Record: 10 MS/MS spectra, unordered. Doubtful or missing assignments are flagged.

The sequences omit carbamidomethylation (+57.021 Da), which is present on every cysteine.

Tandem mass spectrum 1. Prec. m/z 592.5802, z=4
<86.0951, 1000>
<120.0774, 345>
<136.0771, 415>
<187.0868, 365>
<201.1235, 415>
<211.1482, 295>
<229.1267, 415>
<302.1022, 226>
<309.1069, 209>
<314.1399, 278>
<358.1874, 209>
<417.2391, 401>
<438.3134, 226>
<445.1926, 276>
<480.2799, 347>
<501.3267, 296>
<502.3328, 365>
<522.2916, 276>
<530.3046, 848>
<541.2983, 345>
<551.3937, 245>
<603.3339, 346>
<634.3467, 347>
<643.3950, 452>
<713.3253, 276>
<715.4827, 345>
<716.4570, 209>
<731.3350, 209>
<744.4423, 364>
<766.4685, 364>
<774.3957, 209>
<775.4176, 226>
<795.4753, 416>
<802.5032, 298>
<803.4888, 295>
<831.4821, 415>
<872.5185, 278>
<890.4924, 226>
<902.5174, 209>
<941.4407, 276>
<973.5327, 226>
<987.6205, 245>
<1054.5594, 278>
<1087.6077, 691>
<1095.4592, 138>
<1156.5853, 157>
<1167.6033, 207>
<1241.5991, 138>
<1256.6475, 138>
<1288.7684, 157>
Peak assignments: [(530.3046, "y4"), (643.3950, "y5 +L"), (744.4423, "y6 +T"), (831.4821, "y7 +S"), (902.5174, "y8 +A"), (973.5327, "y9 +A"), (314.1399, "b3 +NAQ"), (445.1926, "b4 +M"), (941.4407, "b9"), (1167.6033, "b11 +LL"), (86.0951, "imm. L/I")]
Interpretation: NAQMAQSPILLLGGAASTLLQNR
ID confidence: 90%
Formula: C101H175N31O32S; Theoretical neutral mass: 2366.2740 Da; Backbone bonds with an ion: 10 of 22; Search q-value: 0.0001; Order taken from the database: N1-Q3, A5-I9, L12-G14, L20-R23

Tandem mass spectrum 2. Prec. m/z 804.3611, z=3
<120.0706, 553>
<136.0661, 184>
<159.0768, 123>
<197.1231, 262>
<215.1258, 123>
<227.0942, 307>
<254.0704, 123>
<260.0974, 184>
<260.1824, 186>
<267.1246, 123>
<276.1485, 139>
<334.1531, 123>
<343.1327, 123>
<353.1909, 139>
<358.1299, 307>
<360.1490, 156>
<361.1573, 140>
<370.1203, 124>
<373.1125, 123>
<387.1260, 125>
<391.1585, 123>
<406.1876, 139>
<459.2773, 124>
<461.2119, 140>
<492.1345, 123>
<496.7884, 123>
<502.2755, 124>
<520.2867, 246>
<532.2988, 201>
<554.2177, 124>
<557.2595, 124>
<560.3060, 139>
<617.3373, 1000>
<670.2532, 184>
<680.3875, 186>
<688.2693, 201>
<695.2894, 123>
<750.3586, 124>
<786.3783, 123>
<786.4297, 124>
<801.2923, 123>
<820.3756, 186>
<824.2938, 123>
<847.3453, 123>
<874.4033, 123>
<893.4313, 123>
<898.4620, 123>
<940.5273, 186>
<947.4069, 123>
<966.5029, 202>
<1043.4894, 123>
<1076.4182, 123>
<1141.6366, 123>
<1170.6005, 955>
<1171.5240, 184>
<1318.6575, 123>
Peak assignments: [(520.2867, "y4"), (617.3373, "y5 +P"), (492.1345, "b4"), (688.2693, "b6 +PV"), (502.2755, "y4-H2O"), (786.3783, "y6-NH3"), (670.2532, "b6-H2O"), (801.2923, "b7-H2O"), (1076.4182, "b9-H2O")]
Interpretation: DSCEPVMQFFGFYWPEMLK
ID confidence: 60%

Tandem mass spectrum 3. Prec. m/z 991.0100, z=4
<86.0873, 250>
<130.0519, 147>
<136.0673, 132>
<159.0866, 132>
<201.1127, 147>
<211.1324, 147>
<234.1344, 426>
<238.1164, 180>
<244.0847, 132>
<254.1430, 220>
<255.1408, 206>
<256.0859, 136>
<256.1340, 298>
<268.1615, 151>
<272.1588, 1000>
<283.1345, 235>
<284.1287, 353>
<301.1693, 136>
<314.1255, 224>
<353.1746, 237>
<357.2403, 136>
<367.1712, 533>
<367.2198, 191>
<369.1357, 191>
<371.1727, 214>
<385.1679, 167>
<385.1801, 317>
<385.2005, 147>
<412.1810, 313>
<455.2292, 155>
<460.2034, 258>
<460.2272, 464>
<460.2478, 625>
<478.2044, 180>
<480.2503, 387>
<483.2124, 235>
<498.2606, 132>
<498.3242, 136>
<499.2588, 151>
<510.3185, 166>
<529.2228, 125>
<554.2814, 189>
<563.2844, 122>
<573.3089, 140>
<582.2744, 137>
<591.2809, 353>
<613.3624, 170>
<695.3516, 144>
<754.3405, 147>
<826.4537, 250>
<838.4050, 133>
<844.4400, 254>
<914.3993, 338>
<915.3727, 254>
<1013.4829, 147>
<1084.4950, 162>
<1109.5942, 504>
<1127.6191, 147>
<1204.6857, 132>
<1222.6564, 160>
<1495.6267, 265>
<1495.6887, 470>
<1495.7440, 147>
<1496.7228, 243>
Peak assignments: [(460.2478, "y4"), (591.2809, "y5 +M"), (754.3405, "y6 +Y"), (1084.4950, "y9 +AVC"), (1495.6267, "y13"), (272.1588, "b3 +LAS"), (498.3242, "b5 +LI"), (613.3624, "b6 +D"), (844.4400, "b9 +GSS"), (1109.5942, "b12-H2O"), (1222.6564, "b13-H2O"), (412.1810, "internal PANE")]
Interpretation: LASLIDGSSPVSILVWTTQPWTIPANEAVCYMPESK
ID confidence: 90%
Formula: C179H278N42O55S2; Theoretical neutral mass: 3959.9689 Da; Backbone bonds with an ion: 9 of 35; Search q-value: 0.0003; Order taken from the database: L1-S3, G7-S9, P10-I23, P24-E27, A28-C30, P33-K36

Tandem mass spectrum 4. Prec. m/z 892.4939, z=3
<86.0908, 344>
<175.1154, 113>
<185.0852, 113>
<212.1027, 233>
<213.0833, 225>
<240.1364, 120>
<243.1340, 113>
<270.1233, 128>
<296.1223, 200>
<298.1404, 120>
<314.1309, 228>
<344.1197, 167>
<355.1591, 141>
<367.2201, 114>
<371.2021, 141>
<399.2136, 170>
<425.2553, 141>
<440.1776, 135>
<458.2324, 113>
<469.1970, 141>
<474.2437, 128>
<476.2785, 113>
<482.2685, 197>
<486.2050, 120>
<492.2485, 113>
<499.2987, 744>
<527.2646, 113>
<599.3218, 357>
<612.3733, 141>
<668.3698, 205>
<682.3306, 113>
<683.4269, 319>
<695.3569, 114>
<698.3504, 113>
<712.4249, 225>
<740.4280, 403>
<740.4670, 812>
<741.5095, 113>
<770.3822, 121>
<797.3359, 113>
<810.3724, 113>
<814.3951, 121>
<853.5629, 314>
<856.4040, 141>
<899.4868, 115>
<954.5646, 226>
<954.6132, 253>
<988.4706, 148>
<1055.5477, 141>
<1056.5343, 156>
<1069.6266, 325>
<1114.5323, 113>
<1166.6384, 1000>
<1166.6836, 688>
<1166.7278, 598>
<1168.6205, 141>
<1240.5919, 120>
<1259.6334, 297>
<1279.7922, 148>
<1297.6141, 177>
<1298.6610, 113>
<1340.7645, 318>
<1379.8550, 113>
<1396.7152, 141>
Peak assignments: [(175.1154, "y1 +R"), (499.2987, "y4 +PNL"), (612.3733, "y5 +L"), (683.4269, "y6 +A"), (740.4280, "y7 +G"), (954.5646, "y9 +TL"), (1166.6384, "y11 +PD"), (243.1340, "b2 +LE"), (1297.6141, "b12"), (1396.7152, "b13 +V"), (482.2685, "y4-NH3"), (695.3569, "b6-NH3"), (296.1223, "internal PDT-H2O"), (314.1309, "internal PDT"), (344.1197, "internal GGND")]
Interpretation: LEQLDLGGNDLEVLPDTLGALPNLR
ID confidence: 90%
Formula: C117H195N31O40; Theoretical neutral mass: 2674.4178 Da; Backbone bonds with an ion: 10 of 24; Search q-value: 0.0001; Order taken from the database: L1-E2, Q3-E12, P15-D16, T17-L18, P22-L24

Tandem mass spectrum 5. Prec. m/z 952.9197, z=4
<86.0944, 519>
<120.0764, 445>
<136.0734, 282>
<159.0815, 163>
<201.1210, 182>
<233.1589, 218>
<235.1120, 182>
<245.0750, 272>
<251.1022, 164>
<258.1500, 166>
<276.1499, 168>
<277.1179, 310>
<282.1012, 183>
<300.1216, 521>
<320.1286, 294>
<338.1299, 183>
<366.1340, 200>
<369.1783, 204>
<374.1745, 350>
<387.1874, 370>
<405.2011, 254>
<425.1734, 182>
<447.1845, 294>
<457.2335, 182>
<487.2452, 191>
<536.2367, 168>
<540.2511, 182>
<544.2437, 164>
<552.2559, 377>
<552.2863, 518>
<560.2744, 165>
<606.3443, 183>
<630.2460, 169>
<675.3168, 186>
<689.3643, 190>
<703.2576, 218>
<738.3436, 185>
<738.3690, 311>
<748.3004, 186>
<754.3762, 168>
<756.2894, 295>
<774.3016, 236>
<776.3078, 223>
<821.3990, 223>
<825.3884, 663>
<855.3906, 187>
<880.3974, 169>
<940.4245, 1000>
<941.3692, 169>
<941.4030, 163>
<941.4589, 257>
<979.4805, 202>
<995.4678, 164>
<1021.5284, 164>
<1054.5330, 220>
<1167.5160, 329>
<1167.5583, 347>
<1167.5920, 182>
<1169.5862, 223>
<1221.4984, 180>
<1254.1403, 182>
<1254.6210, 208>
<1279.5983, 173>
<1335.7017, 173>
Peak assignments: [(276.1499, "y2 +EK"), (405.2011, "y3 +E"), (552.2559, "y4 +F"), (738.3436, "y5 +W"), (825.3884, "y6 +S"), (1167.5160, "y9 +NID"), (338.1299, "b3 +SSY"), (425.1734, "b4 +S"), (703.2576, "b6 +YD"), (774.3016, "b7 +A"), (258.1500, "y2-H2O"), (387.1874, "y3-H2O"), (320.1286, "b3-H2O"), (756.2894, "b7-H2O"), (447.1845, "internal YDAP"), (560.2744, "internal PSDFI"), (86.0944, "imm. L/I"), (136.0734, "imm. Y")]
Interpretation: SSYSYDAPSDFINFSSLDDEGDTQNIDSWFEEK
ID confidence: 90%
Formula: C167H230N38O65; Theoretical neutral mass: 3807.5860 Da; Backbone bonds with an ion: 10 of 32; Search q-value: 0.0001; Order taken from the database: S1-Y3, Y5-D6, P8-Q24, N25-D27, E32-K33

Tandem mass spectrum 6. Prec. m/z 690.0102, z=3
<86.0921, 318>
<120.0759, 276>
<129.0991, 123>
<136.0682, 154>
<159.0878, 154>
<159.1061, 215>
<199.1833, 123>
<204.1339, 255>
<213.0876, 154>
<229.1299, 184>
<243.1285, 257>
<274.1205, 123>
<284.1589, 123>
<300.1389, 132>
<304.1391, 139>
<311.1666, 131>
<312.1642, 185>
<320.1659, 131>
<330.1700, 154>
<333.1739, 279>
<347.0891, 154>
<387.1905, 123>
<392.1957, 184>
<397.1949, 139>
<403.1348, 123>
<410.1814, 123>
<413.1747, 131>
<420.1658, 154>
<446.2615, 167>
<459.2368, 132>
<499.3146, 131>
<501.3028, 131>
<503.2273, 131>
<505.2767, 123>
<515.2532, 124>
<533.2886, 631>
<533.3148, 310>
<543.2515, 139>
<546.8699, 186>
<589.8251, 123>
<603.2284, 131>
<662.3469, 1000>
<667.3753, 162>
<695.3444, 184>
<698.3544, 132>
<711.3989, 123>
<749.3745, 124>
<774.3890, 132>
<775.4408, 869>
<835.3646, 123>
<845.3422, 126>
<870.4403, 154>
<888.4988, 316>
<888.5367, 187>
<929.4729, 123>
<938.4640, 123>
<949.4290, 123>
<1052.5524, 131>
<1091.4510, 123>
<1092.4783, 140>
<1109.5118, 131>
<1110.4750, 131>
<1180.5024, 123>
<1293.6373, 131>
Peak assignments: [(204.1339, "y2 +GK"), (333.1739, "y3 +E"), (446.2615, "y4 +I"), (533.2886, "y5 +S"), (662.3469, "y6 +E"), (888.4988, "y8 +LI"), (1180.5024, "b12"), (515.2532, "b6-H2O"), (1091.4510, "b11-H2O")]
Interpretation: GAGAYICGEETALIESIEGK
ID confidence: 90%
Formula: C88H142N22O33S; Theoretical neutral mass: 2066.9830 Da; Backbone bonds with an ion: 6 of 19; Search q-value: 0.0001; Order taken from the database: G1-A12, G19-K20

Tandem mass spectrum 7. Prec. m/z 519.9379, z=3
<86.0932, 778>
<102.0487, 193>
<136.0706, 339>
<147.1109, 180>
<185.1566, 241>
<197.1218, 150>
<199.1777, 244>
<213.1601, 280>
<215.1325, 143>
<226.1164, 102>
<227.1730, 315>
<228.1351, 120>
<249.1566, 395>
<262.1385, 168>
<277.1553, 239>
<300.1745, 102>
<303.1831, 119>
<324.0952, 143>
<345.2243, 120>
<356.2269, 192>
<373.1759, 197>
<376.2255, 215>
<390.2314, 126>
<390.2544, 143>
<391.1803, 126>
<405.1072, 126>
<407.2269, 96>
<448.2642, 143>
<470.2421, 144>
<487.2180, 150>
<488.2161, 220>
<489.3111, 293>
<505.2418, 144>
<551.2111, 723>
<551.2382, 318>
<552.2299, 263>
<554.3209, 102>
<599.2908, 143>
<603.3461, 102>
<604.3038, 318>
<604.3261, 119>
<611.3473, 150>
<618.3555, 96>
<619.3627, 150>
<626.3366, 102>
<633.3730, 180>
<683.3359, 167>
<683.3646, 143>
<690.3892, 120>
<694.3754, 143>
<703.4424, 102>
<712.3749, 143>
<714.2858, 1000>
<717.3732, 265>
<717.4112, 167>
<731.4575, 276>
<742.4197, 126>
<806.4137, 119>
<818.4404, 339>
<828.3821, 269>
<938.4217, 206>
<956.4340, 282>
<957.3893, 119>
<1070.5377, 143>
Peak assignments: [(147.1109, "y1 +K"), (262.1385, "y2 +D"), (391.1803, "y3 +E"), (551.2111, "y4 +C"), (714.2858, "y5 +Y"), (213.1601, "b2 +VL"), (376.2255, "b3 +Y"), (489.3111, "b4 +L"), (373.1759, "y3-H2O"), (405.1072, "internal CED")]
Interpretation: VLYLLELYCEDK
ID confidence: 99%
Formula: C72H112N14O22S; Theoretical neutral mass: 1556.7796 Da; Backbone bonds with an ion: 8 of 11; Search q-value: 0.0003; Order taken from the database: V1-L2, L5-L7

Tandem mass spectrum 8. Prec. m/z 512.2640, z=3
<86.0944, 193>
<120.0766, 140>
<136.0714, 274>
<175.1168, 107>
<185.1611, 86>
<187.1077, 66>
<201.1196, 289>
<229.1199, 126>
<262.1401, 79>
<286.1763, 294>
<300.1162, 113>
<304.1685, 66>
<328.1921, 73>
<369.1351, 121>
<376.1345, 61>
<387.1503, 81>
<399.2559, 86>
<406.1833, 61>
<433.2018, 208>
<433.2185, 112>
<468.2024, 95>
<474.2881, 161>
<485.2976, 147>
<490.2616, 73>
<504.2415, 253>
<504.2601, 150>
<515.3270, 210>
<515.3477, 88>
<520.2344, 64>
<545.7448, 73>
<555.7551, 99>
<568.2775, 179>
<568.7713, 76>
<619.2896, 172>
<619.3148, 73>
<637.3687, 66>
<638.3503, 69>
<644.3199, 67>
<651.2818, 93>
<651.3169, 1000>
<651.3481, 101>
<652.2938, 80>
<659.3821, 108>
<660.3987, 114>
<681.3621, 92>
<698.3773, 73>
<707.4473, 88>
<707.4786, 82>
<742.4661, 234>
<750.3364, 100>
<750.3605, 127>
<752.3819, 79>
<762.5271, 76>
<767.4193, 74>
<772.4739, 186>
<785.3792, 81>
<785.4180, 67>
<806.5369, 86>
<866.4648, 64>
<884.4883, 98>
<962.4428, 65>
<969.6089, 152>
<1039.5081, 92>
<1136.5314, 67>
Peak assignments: [(175.1168, "y1 +R"), (433.2018, "y3 +EE"), (504.2415, "y4 +A"), (651.3169, "y5 +F"), (520.2344, "y9^2"), (1136.5314, "y10 +P"), (568.7713, "y10^2"), (286.1763, "b3 +TAL"), (399.2559, "b4 +L"), (698.3773, "b7 +PSD"), (785.4180, "b8 +S"), (884.4883, "b9 +V"), (468.2024, "y8-NH3^2"), (866.4648, "b9-H2O"), (387.1503, "internal PSDS"), (86.0944, "imm. L/I")]
Interpretation: TALLPSDSVFAEER
ID confidence: 99%
Formula: C67H107N17O24; Theoretical neutral mass: 1533.7675 Da; Backbone bonds with an ion: 9 of 13; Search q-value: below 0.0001; Order taken from the database: T1-L3, S6-D7

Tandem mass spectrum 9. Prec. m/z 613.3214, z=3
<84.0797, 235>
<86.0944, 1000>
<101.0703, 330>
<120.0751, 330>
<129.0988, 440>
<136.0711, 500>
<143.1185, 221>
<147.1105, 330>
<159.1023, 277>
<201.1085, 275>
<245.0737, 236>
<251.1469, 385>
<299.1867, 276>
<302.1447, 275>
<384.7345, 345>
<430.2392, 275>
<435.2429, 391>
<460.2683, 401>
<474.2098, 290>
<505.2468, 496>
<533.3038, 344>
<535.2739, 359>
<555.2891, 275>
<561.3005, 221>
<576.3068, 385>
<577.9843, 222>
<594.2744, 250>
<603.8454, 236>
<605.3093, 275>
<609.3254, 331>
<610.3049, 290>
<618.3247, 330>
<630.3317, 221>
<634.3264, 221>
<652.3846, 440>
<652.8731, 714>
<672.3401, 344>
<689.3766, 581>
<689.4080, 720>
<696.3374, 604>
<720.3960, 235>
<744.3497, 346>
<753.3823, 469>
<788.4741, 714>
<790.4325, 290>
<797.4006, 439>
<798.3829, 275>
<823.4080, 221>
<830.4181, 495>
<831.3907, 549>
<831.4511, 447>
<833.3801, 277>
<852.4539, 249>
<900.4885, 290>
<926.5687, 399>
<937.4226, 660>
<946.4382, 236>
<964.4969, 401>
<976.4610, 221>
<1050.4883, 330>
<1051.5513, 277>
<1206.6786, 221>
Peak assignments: [(147.1105, "y1 +K"), (937.4226, "y8"), (1050.4883, "y9 +I"), (251.1469, "b2 +HL"), (576.3068, "b5 +PDI"), (689.4080, "b6 +L"), (788.4741, "b7 +V"), (84.0797, "imm. K-NH3"), (86.0944, "imm. L/I")]
Interpretation: HLPDILVINCEVNSSK
ID confidence: 90%
Formula: C79H132N22O26S; Theoretical neutral mass: 1836.9404 Da; Backbone bonds with an ion: 6 of 15; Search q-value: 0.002; Order taken from the database: H1-L2, P3-I5, N9-S15

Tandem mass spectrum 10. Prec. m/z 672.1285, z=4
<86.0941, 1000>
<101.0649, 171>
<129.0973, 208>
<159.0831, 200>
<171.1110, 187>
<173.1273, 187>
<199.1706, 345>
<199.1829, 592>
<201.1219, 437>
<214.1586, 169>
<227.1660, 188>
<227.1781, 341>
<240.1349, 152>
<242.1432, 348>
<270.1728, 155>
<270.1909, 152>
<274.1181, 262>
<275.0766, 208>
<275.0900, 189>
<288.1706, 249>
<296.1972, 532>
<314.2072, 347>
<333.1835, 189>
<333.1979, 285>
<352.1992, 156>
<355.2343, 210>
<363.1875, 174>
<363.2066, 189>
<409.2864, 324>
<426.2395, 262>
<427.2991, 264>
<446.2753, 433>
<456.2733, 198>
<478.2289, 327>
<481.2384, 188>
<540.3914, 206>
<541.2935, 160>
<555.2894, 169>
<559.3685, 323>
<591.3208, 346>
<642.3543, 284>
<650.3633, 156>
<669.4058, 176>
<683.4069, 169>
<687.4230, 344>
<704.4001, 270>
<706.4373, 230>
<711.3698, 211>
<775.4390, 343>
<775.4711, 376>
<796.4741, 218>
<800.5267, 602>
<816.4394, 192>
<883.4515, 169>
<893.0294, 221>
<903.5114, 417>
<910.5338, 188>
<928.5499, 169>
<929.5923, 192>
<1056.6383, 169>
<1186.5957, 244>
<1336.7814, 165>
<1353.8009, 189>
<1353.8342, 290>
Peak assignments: [(333.1979, "y2 +WK"), (446.2753, "y3 +L"), (559.3685, "y4 +I"), (687.4230, "y5 +Q"), (800.5267, "y6 +L"), (928.5499, "y7 +Q"), (1056.6383, "y8 +Q"), (1353.8009, "y11 +PTV"), (227.1781, "b2 +IL"), (314.2072, "b3 +S"), (427.2991, "b4 +L"), (540.3914, "b5 +I"), (456.2733, "y7-NH3^2"), (1336.7814, "y11-NH3"), (296.1972, "b3-H2O"), (409.2864, "b4-H2O"), (1186.5957, "b11-H2O"), (199.1829, "a2"), (426.2395, "internal PTVQ"), (86.0941, "imm. L/I")]
Interpretation: ILSLICNSSSEKPTVQQLQILWK
ID confidence: 90%
Formula: C120H201N31O36S; Theoretical neutral mass: 2684.4571 Da; Backbone bonds with an ion: 12 of 22; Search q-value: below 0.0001; Order taken from the database: C6-K12, P13-V15, W22-K23

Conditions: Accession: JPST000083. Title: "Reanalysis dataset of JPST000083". Species sampled: Homo sapiens. iPSC protein digest analysed without prefractionation on a two-meter monolithic silica C18 capillary column coupled to a TripleTOF 5600; data searched with ProteinPilot, X!Tandem and Comet against UniProt/Swiss-Prot human. Digestion was done with trypsin. Analysis was carried out on TripleTOF 5600.